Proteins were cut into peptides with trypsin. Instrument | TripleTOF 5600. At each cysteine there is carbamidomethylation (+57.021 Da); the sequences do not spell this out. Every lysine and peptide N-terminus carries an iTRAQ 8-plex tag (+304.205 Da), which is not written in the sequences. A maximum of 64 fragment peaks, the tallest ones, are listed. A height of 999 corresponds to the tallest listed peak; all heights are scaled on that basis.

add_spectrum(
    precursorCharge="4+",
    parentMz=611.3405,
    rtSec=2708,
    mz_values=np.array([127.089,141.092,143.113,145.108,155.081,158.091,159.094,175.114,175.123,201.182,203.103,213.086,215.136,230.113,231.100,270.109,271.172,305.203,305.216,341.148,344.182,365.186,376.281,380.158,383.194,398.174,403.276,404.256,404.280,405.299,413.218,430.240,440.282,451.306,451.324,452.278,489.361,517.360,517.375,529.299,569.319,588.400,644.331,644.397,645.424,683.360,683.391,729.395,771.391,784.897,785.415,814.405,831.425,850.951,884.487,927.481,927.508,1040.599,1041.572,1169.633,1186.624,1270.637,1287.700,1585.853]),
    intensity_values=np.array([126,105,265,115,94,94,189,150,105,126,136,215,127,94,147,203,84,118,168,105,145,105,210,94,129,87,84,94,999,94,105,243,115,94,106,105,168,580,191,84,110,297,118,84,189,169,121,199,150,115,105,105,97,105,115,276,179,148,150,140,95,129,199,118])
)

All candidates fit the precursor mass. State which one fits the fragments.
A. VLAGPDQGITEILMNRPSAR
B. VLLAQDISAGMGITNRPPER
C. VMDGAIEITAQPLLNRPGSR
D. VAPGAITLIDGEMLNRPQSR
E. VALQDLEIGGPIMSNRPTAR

A, sequence VLAGPDQGITEILMNRPSAR.

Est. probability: 99%
Explained peaks:
430.240  y4
831.425  y7 +MNR
529.299  y9++ +IL
1186.624  y10 +E
1287.700  y11 +T
729.395  y13++ +GI
1585.853  y14 +Q
850.951  y15++ +D
404.280  b1 +V
517.360  b2 +L
588.400  b3 +A
645.424  b4 +G
158.091  y1-NH3
413.218  y4-NH3
569.319  y5-NH3
683.360  y6-NH3
814.405  y7-NH3
927.481  y8-NH3
1270.637  y11-NH3
376.281  a1
489.361  a2
155.081  int GP
213.086  int PD
215.136  int IT
270.109  int GPD
344.182  int ITE